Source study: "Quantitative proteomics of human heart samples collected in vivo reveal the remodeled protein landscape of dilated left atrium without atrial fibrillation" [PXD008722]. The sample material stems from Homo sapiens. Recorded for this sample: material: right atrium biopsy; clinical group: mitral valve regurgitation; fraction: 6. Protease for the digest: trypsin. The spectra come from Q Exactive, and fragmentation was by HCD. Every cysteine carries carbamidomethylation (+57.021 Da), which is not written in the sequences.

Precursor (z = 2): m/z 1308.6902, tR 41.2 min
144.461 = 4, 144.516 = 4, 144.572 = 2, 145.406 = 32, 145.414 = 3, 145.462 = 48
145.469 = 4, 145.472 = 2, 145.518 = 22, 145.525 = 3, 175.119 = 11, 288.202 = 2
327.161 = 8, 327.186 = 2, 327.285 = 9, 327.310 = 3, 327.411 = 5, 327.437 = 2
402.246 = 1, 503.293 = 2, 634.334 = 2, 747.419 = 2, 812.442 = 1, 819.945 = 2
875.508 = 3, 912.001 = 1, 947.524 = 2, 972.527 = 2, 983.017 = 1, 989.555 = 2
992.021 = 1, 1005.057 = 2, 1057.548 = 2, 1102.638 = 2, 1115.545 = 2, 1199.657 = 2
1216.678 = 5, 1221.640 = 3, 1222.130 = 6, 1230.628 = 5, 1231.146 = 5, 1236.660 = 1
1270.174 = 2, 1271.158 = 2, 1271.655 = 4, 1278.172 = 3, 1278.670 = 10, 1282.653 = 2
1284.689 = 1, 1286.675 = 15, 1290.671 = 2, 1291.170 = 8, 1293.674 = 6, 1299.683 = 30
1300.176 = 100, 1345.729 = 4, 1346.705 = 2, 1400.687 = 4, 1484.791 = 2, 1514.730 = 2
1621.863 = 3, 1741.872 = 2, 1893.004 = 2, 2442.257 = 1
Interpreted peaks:
| m/z | ion |
|---|---|
| 175.119 | y1 |
| 288.202 | y2 |
| 402.246 | y3 |
| 503.293 | y4 |
| 634.334 | y5 |
| 747.419 | y6 |
| 875.508 | y7 |
| 989.555 | y8 |
| 1102.638 | y9 |
| 1216.678 | y10 |
| 1345.729 | y11 |
| 819.945 | y13^2 |
| 912.001 | y15^2 |
| 1005.057 | y17^2 |
| 1236.660 | y21^2 |
| 1115.545 | b11 |
| 1271.655 | b12 |
| 1400.687 | b13 |
| 1514.730 | b14 |
| 1741.872 | b16 |
| 992.021 | b18^2 |
| 1057.548 | b19^2 |
| 2442.257 | b22 |
| 1221.640 | b22^2 |
| 972.527 | y8-NH3 |
| 1199.657 | y10-NH3 |
| 1484.791 | y12-NH3 |
| 1621.863 | y13-NH3 |
| 1893.004 | y16-NH3 |
| 1271.158 | y22-H2O^2 |
| 983.017 | b18-H2O^2 |
| 1299.683 | precursor-H2O^2 |
| 1300.176 | precursor-NH3^2 |
Proposed peptide: GSSFQTVSALHRENLNKLMTNLR
Match confidence: 99%
Alternatives: none
PTMs: none; Error: +2.2 ppm; Share of listed intensity explained: 48%; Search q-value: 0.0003; Measured neutral mass: 2615.366 Da